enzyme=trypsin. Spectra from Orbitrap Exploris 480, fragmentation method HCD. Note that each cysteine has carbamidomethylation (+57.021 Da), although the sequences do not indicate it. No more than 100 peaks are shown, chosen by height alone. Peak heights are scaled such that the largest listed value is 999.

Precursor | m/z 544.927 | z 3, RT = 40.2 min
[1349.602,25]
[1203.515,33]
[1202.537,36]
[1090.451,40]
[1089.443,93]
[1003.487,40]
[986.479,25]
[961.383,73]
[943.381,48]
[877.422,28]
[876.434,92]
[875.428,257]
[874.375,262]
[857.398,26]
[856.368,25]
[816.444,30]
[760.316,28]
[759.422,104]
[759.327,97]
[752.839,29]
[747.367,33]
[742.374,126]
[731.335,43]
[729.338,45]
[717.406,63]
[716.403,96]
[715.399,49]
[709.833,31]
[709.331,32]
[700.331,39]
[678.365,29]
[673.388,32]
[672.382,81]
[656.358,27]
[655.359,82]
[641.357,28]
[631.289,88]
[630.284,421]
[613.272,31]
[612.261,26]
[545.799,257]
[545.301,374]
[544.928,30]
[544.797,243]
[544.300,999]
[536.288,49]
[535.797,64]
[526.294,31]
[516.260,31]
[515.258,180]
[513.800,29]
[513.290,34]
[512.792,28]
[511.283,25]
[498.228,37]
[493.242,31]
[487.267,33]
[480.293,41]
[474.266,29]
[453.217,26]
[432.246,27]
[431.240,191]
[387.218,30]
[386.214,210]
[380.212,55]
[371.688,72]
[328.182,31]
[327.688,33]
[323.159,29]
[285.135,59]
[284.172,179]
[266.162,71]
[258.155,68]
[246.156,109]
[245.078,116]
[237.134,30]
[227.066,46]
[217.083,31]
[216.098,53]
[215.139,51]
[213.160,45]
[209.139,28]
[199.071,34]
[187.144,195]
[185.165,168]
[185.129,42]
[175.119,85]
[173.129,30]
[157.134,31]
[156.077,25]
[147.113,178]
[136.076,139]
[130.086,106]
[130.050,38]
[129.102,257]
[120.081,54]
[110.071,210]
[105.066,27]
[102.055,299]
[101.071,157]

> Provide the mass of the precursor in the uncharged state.
By the relation M = (m/z − 1.00728) × 3, M is 1631.759 Da.

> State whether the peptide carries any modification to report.
The answer is no.

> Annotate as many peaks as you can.
147.113 y1+ +K, 284.172 y2+ +H, 431.240 y3+ +F, 672.382 y5+ +QL, 759.422 y6+ +S, 380.212 y6++, 1003.487 y8+ +ED, 258.155 b2+ +RT, 386.214 b3+ +Q, 515.258 b4+ +E, 630.284 b5+ +D, 759.327 b6+ +E, 961.383 b8+ +DS, 1089.443 b9+ +Q, 1202.537 b10+ +L, 1349.602 b11+ +F, 129.102 y1-H2O+, 130.086 y1-NH3+, 266.162 y2-H2O+, 655.359 y5-NH3+, 328.182 y5-NH3++, 493.242 y8-H2O++, 498.228 b4-NH3+, 943.381 b8-H2O+, 731.335 a6+, 544.928 precursor+++, 216.098 int SQ, 217.083 int ED-CO, 227.066 int ED-H2O, 245.078 int ED, 285.135 int FH, 101.071 immonium Q, 102.055 immonium E, 110.071 immonium H, 120.081 immonium F, 387.218 b3+ M+1, 432.246 y3+ M+1, 516.260 b4+ M+1, 631.289 b5+ M+1, 656.358 y5-NH3+ M+1, 673.388 y5+ M+1, 1090.451 b9+ M+1

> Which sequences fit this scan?
RTQEDEDSQLFHK - very strong

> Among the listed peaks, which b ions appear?
b2, b3, b4, b5, b6, b8, b9, b10 and b11.

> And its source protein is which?
Oxygen-dependent coproporphyrinogen-III oxidase (hemF, Q1MDJ5, Rhizobium johnstonii), residues 158 to 170; the same sequence is also encoded elsewhere (other genes: 1).